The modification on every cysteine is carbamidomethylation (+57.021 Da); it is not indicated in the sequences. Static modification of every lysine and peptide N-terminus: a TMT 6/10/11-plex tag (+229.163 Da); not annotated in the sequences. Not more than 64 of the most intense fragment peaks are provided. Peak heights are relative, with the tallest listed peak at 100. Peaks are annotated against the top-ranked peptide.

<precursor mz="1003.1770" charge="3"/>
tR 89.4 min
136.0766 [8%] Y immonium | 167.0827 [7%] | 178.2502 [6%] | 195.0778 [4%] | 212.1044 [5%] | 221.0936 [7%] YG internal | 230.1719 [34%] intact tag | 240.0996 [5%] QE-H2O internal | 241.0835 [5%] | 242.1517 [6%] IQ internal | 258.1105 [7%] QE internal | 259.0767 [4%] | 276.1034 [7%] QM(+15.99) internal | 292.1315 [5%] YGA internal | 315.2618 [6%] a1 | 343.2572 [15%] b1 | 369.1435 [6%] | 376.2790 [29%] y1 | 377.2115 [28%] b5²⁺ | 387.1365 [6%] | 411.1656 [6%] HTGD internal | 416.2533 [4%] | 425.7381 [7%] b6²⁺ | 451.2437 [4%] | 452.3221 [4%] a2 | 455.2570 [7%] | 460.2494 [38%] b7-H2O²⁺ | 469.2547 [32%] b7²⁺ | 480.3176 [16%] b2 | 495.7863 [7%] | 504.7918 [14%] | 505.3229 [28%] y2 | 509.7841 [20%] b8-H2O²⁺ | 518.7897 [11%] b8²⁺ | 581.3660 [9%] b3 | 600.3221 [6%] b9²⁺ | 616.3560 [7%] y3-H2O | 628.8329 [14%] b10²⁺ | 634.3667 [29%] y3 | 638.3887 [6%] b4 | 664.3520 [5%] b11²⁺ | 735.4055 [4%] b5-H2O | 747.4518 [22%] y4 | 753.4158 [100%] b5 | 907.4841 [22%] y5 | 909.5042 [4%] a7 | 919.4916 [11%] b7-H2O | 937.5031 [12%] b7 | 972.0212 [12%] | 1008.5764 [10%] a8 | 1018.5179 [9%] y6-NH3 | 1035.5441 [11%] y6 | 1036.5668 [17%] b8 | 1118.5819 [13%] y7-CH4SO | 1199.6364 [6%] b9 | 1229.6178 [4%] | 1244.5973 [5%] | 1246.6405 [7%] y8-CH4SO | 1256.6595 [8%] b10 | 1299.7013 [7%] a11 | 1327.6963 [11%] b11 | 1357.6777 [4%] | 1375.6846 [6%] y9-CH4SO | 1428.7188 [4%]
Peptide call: LHTGDPSVYGAIQEQM(+15.99)QCLEEK (very high)
PTMs: oxidation on M16 | Formula: C123[13C]8H209N31[15N]2O43S2 | Mass error: +8.6 ppm | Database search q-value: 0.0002 | Taxon: Desulfitobacterium hafniense | Measured neutral mass: 3006.509 Da | Order not fixed by the main ion series: I12-M16

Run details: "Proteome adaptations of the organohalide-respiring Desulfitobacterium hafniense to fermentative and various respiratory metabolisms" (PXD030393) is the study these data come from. Origin (species): Desulfitobacterium hafniense DCB-2. Experimental condition: strain: DCB-2; material: cells; extract: OFF-Gel peptide fraction; fraction: 02. Protease for the digest: trypsin. Acquisition details: instrument Orbitrap Fusion Lumos, fragmentation HCD.